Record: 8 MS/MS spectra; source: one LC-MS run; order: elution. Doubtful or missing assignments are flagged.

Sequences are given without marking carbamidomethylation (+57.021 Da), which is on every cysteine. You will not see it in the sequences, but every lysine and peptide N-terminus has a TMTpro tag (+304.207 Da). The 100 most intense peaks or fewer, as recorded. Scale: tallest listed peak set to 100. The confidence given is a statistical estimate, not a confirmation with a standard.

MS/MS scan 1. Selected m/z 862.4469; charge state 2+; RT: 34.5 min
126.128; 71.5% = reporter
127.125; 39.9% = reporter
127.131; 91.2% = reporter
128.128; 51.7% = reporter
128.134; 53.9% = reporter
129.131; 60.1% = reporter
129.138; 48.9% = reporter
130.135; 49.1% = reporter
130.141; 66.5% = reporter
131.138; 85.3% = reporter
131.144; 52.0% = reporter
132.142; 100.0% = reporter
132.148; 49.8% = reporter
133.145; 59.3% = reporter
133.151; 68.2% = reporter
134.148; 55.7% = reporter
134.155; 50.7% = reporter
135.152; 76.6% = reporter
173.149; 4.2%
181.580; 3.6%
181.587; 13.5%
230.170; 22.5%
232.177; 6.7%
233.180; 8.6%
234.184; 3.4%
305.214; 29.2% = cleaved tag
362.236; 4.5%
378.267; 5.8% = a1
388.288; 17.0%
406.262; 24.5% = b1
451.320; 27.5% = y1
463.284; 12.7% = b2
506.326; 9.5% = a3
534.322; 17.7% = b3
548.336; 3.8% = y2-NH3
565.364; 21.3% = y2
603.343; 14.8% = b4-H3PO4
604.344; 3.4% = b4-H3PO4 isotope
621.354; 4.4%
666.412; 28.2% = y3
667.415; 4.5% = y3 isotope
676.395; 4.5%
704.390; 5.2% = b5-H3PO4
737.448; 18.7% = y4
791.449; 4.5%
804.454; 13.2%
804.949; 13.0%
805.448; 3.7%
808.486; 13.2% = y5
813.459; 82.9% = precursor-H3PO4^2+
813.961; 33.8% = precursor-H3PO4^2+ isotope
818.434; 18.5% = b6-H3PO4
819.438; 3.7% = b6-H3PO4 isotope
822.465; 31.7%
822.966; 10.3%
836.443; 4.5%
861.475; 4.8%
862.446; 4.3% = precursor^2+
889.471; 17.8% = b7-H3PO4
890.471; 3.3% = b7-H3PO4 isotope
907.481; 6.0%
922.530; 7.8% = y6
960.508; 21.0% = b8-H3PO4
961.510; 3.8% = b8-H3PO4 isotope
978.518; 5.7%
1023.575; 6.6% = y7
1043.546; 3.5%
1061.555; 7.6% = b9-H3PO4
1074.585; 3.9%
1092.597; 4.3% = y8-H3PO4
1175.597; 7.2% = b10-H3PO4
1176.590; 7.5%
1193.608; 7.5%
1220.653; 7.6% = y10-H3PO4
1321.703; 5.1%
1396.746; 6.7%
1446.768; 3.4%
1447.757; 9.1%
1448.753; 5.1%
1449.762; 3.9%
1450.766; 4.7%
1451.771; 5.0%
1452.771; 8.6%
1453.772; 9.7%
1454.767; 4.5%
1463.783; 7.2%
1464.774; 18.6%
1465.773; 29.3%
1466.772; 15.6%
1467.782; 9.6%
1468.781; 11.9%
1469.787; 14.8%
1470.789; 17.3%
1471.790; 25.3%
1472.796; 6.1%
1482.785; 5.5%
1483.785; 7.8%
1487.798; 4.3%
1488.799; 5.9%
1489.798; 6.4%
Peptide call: TGAS(ph)TNAATNK
Match probability: 90%
Other contenders: TGAST(ph)NAATNK (10%)
Positional isomers that this scan does not fully resolve.
Share of listed intensity explained: 78%

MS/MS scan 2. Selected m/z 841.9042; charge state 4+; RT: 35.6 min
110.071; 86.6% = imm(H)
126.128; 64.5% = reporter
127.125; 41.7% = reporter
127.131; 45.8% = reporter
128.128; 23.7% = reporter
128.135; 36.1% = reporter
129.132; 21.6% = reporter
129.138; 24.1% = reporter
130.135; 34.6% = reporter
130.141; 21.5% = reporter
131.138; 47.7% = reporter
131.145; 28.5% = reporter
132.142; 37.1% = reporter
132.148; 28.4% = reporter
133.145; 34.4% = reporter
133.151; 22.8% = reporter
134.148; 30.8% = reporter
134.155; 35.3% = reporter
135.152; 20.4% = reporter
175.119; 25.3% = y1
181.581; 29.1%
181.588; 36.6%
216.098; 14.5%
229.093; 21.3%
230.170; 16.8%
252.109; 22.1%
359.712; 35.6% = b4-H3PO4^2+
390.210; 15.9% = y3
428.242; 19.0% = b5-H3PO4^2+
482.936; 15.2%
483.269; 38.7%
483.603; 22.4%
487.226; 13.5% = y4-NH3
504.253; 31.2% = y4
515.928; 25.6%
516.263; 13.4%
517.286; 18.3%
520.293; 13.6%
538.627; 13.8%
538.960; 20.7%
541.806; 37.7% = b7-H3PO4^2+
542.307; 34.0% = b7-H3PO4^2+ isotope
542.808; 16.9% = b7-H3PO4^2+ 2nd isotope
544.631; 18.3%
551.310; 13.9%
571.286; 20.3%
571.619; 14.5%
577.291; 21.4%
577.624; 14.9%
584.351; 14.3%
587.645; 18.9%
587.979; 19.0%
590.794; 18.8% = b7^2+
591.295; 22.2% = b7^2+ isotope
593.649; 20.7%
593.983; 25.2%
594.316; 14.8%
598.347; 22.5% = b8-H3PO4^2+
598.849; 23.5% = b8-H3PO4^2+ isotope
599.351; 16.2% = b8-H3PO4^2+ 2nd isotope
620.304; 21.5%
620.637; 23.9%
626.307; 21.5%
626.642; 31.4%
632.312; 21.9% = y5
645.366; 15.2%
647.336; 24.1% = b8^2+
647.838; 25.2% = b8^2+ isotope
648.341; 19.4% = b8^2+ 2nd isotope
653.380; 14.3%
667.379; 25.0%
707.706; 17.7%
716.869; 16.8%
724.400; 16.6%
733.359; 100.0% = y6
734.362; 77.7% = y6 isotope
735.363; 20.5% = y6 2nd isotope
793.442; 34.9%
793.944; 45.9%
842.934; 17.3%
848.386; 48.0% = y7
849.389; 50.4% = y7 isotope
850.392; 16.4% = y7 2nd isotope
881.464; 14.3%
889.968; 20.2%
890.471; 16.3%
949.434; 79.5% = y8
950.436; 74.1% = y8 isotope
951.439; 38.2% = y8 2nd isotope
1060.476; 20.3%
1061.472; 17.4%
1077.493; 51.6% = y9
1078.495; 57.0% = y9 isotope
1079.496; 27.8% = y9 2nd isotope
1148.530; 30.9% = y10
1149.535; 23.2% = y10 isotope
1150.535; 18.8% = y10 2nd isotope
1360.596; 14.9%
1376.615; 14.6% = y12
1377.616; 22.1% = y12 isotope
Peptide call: RSTS(ph)HINLHNTTEINNAQTDTQNNTR
Match probability: 65%
Other contenders: RS(ph)TSHINLHNTTEINNAQTDTQNNTR (15%); RST(ph)SHINLHNTTEINNAQTDTQNNTR (15%)
Positional isomers that this scan does not fully resolve.

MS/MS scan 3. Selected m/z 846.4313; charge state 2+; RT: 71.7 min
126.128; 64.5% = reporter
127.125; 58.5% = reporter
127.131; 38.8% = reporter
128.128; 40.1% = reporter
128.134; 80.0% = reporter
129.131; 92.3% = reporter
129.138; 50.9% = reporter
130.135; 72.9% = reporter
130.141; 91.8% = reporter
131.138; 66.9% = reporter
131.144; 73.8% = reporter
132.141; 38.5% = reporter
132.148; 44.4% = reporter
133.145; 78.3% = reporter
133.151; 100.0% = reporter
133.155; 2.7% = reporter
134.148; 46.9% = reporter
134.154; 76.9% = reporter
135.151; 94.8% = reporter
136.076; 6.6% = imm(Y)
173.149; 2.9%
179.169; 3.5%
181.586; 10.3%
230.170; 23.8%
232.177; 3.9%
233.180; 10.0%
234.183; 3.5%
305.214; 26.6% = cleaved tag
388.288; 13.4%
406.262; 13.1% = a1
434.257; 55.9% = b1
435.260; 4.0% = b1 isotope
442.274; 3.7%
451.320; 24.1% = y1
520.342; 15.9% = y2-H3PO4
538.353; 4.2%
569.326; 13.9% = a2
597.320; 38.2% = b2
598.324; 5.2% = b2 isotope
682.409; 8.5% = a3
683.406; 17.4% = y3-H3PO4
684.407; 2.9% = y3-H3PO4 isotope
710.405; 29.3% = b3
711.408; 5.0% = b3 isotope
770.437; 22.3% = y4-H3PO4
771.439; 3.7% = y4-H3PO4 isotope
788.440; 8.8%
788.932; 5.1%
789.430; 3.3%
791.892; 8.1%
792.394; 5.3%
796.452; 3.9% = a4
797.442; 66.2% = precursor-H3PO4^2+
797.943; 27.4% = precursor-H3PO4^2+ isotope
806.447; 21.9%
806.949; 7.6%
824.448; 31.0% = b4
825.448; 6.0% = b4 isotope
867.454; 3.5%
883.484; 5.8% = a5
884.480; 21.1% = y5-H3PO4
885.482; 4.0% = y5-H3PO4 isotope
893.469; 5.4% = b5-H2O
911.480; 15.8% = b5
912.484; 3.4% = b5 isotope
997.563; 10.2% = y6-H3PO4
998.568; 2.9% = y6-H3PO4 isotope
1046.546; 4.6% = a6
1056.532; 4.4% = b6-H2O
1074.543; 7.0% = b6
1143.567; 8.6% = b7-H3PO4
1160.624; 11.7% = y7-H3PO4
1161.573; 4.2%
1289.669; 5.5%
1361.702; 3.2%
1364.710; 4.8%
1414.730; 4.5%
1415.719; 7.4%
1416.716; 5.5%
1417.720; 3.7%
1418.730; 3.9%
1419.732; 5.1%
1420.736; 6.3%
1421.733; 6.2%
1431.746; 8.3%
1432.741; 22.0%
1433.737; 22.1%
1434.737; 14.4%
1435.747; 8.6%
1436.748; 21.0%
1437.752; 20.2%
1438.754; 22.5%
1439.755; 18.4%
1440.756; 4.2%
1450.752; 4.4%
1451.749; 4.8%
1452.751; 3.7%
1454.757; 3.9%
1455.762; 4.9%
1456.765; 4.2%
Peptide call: EYLNSYS(ph)K
Match probability: 99%
Share of listed intensity explained: 82%

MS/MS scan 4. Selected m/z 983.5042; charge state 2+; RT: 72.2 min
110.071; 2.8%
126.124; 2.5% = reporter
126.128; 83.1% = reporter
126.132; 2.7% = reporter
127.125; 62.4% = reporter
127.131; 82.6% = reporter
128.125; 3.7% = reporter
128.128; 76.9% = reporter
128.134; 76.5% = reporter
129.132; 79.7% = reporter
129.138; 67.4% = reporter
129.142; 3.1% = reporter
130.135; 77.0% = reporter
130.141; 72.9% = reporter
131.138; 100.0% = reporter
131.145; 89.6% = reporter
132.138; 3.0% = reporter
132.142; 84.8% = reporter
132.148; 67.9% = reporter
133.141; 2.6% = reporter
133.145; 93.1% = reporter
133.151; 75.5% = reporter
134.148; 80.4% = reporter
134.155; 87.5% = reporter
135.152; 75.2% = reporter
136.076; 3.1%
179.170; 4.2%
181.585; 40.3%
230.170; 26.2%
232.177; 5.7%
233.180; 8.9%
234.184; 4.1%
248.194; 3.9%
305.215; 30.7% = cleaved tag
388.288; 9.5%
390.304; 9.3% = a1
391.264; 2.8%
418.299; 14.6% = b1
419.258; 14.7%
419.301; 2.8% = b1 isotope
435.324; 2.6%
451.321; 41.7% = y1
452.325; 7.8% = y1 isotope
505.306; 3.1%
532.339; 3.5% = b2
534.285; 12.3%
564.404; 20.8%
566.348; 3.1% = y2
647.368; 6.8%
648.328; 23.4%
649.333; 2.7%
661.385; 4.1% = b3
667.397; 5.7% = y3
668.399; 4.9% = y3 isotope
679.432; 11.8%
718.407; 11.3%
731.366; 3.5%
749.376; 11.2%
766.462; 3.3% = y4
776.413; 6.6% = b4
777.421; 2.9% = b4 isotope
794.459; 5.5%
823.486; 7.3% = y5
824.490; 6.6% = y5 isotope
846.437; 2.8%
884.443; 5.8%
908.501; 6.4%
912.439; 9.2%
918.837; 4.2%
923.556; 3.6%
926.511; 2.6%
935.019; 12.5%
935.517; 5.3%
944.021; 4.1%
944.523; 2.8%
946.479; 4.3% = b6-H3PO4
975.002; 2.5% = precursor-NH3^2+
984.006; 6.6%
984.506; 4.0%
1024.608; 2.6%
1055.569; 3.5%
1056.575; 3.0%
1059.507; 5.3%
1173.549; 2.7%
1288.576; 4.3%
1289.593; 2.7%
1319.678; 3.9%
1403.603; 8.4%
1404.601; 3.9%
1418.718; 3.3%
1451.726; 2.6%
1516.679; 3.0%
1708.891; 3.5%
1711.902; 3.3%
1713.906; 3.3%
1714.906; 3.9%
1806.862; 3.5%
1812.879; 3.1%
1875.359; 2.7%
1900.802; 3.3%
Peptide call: INEDS(ph)TVGVTDK
Match probability: 85%
Other contenders: INEDST(ph)VGVTDK (10%)
Positional isomers that this scan does not fully resolve.
Share of listed intensity explained: 81%

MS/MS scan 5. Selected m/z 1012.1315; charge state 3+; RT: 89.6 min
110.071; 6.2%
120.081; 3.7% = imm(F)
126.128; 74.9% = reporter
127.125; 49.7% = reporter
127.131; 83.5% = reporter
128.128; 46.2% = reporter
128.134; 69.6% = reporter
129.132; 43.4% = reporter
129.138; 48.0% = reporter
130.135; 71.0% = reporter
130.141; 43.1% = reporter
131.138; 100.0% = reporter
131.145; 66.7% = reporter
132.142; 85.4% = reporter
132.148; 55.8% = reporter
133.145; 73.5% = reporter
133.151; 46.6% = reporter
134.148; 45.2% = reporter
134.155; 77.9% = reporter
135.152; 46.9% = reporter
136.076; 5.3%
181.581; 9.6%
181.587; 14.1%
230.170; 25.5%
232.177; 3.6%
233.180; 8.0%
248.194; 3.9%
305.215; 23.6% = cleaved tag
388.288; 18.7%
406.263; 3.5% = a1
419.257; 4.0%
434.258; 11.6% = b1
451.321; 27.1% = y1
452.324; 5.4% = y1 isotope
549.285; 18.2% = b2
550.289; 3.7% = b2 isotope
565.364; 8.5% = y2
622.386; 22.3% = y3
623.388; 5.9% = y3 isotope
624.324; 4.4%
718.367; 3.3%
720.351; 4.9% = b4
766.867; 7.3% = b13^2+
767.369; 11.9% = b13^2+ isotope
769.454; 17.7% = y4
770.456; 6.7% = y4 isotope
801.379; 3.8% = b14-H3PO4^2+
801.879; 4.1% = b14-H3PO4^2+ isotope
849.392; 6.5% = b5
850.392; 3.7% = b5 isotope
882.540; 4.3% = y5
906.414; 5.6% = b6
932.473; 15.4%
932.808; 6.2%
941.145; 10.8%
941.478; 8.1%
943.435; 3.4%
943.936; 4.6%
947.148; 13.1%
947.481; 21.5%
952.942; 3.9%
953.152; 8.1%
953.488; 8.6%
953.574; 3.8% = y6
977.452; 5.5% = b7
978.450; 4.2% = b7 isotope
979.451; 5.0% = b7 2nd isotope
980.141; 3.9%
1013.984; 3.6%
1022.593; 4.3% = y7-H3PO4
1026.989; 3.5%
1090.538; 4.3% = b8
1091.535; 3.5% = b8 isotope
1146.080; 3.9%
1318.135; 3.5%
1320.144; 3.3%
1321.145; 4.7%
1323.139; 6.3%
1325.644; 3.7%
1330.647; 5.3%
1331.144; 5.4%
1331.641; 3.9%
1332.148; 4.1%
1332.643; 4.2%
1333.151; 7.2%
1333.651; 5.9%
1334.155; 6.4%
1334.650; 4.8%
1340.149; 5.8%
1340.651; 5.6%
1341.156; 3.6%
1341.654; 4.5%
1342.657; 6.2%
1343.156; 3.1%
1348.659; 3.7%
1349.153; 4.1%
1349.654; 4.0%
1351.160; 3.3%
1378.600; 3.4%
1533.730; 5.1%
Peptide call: EDGNEGALRGGGDS(ph)NTS(ph)ALFGNK
Match probability: 90%
Share of listed intensity explained: 80%

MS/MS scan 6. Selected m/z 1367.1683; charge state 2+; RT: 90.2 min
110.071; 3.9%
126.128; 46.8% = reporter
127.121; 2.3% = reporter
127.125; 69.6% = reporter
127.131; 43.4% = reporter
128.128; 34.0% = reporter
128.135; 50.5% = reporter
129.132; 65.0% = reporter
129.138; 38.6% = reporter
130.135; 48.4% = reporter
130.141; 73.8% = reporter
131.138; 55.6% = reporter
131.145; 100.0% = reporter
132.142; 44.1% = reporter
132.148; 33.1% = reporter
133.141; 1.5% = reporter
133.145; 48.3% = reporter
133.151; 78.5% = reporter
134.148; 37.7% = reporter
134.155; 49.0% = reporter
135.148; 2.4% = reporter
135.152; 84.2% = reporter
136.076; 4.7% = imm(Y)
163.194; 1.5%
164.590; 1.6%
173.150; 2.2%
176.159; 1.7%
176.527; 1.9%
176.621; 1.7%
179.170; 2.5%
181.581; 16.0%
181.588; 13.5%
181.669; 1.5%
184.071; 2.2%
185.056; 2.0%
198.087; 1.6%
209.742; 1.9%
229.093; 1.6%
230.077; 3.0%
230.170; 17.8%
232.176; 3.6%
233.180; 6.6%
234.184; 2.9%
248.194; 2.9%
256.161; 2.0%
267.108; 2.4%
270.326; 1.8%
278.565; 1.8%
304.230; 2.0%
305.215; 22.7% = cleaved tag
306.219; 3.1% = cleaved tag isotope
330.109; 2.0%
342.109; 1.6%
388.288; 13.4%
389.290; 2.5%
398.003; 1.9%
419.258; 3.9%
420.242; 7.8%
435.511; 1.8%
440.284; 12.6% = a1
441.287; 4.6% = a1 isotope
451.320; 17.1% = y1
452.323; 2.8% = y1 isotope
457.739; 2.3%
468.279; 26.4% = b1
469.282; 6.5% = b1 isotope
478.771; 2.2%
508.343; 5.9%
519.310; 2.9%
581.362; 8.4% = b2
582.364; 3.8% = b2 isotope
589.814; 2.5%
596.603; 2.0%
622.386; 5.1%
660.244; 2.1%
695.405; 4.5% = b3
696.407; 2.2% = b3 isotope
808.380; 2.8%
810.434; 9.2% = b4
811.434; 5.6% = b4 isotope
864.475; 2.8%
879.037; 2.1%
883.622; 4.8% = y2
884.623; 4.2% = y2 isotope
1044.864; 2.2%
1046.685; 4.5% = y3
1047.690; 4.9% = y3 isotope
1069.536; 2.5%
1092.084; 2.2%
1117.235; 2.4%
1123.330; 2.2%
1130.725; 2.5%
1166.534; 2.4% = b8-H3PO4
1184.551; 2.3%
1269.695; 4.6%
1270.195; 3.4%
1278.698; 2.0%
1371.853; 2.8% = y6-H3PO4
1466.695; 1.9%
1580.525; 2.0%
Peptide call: YINDGS(ph)DDLET(ph)YKK
Match probability: 99%
Share of listed intensity explained: 85%

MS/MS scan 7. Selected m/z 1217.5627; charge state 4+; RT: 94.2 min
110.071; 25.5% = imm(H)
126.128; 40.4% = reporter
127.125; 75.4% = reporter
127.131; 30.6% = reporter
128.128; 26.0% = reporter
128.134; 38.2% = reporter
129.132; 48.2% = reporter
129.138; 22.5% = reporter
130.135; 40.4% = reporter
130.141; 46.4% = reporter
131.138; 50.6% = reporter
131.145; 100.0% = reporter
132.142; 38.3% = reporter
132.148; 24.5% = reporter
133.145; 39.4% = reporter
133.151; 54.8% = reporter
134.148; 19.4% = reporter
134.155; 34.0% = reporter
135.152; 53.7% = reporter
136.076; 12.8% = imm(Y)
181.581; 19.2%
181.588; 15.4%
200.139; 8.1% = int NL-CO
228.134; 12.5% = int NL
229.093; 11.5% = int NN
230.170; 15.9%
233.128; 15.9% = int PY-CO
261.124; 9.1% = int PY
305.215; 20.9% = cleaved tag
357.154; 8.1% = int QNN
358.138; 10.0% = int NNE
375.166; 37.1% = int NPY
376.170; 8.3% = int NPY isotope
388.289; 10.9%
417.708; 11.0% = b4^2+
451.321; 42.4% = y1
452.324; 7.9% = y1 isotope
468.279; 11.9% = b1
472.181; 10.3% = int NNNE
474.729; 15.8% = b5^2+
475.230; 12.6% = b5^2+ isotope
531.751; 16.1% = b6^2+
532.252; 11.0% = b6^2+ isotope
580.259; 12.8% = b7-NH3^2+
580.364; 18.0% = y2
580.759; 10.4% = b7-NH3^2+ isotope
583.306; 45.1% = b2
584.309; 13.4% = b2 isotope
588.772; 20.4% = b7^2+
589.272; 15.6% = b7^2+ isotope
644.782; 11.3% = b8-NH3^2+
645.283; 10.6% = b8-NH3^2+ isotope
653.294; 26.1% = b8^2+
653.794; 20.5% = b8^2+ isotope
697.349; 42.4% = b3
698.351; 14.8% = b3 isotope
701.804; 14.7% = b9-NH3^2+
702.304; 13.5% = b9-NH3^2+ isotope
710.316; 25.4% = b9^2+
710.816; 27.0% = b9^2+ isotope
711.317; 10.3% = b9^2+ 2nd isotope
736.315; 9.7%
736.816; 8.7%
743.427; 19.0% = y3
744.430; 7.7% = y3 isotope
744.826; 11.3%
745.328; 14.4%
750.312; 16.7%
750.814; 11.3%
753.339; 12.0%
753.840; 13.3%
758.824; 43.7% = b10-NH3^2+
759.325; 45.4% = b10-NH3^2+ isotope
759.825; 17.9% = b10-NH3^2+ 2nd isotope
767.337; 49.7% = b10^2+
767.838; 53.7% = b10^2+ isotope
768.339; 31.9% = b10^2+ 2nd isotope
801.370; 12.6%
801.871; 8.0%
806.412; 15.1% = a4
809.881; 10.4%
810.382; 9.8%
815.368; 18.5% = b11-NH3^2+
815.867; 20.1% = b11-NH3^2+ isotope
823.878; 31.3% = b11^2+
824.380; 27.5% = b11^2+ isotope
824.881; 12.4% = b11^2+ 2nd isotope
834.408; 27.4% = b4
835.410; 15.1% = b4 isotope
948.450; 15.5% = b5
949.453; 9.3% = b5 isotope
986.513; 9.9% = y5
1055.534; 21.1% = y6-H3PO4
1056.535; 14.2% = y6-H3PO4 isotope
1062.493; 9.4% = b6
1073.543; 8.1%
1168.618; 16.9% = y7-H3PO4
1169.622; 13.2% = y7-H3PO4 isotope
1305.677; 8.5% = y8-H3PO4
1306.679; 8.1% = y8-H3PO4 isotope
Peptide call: YDNHNNNENNLINPYNLEQNNQTFNQHIS(ph)NEYEK
Match probability: 98%
Share of listed intensity explained: 91%

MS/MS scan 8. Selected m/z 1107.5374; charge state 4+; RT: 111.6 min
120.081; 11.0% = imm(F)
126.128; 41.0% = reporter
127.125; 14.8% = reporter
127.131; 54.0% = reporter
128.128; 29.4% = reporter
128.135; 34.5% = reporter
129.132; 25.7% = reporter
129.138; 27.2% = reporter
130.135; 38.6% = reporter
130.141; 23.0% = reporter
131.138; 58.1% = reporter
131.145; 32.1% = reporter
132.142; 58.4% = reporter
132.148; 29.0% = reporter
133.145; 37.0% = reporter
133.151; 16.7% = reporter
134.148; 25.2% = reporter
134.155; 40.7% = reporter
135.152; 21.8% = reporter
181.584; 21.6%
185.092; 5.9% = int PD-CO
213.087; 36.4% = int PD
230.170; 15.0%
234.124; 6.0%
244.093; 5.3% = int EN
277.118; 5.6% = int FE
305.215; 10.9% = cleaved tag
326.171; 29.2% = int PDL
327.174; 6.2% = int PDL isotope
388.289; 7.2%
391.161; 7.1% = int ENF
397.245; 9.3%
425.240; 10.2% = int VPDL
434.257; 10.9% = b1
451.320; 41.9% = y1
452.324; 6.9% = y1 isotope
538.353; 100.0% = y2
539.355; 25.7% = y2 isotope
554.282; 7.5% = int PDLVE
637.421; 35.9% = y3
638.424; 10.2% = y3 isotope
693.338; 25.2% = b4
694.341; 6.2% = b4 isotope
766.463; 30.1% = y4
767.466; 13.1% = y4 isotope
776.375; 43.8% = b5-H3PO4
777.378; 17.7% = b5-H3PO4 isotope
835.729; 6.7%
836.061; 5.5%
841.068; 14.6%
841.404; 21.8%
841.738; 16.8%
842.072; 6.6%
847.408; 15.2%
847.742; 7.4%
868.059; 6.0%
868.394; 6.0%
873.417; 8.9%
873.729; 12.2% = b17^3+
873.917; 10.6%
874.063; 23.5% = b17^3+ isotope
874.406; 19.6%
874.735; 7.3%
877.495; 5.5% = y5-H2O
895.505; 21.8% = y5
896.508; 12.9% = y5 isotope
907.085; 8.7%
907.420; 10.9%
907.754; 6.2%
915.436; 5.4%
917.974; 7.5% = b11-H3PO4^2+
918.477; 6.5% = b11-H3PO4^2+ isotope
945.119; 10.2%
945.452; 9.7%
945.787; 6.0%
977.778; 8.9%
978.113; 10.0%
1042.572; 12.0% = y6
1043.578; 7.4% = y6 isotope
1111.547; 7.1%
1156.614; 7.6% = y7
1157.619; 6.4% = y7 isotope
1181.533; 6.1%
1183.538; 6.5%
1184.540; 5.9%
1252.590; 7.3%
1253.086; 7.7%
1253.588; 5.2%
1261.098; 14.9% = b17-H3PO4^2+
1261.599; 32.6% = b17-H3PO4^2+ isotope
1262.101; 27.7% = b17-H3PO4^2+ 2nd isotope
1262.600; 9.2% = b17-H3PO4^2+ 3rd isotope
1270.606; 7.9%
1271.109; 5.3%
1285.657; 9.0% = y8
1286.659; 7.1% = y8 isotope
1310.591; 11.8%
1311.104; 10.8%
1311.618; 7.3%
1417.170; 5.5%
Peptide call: ESGDT(ph)PKREEDEQEANDVPDLVENFEEVSK
Match probability: 99%
Share of listed intensity explained: 78%

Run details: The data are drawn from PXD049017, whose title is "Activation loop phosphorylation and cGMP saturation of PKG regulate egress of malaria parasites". Source species: Plasmodium falciparum 3D7. The study examines how stimulation loop phosphorylation (T695) and cGMP binding regulate the Plasmodium falciparum cGMP-dependent protein kinase PKG during egress. Schizonts from a PKG-GFP control line and rapamycin-treated T695A and T695E mutant lines were synchronised with compound 2, released for 15 minutes, and profiled by TMTpro 18-plex phosphoproteomics. All conditions are mixed in each run. Sample details: strain: 3D7; material: schizonts; treatment: compound 2 for 2 h then washout for 15 min; extract: phosphopeptides (SMOAC TiO2 and Fe-NTA), high pH reversed-phase fraction; tmt mix: PKG-GFP control, pkg T695A and pkg T695E lines (rapamycin treated), 3 biological x 2 technical replicates; fraction: 4. Proteins were subjected to digestion with trypsin. Acquisition details: instrument Orbitrap Eclipse, fragmentation HCD.